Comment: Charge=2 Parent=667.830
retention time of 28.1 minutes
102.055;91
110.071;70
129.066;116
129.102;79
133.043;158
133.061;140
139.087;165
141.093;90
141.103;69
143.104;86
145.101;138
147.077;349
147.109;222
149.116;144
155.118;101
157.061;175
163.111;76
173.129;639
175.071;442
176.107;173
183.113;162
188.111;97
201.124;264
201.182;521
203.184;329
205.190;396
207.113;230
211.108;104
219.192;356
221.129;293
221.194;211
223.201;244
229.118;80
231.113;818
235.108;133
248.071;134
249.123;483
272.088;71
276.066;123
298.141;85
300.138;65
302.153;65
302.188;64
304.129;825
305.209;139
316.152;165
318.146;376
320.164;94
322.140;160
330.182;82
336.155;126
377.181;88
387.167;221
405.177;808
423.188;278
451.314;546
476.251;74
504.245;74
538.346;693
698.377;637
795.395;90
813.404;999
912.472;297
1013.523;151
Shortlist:
1. SSFTVDC(cam)SK(itraq8): 99%
Chemical formula: C49[13C]7H91N14[15N]O20S
Explained intensity: 67%
Bonds covered: 7 of 8
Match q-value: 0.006
Protein: Filamin A (FLNA, A0A452E7C9)
Neutral mass: 1333.645 Da
Order taken from the database: none
Assigned peaks:
813.404: y4
304.129: b3-H2O
231.113: internal FT-H2O
405.177: b4-H2O
538.346: y2
173.129: internal TV-CO
698.377: y3
451.314: y1
249.123: internal FT
175.071: b2
318.146: internal SFT-H2O
147.077: a2
912.472: y5
221.129: internal FT-CO
423.188: b4
201.124: internal TV
207.113: internal SF-CO
157.061: b2-H2O
183.113: internal TV-H2O
322.140: b3
133.043: immonium C(cam)
1013.523: y6
305.209: cleaved tag
248.071: internal C(cam)S
235.108: internal SF
336.155: internal SFT
276.066: internal DC(cam)
795.395: y4-H2O
504.245: b5-H2O

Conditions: Sample origin: Capra hircus. Conditions of this sample: strain: Anhui white goat; material: ovary; itraq mix: prepubertal and pubertal ovaries. The proteins had been digested by trypsin. Instrument | Q Exactive HF.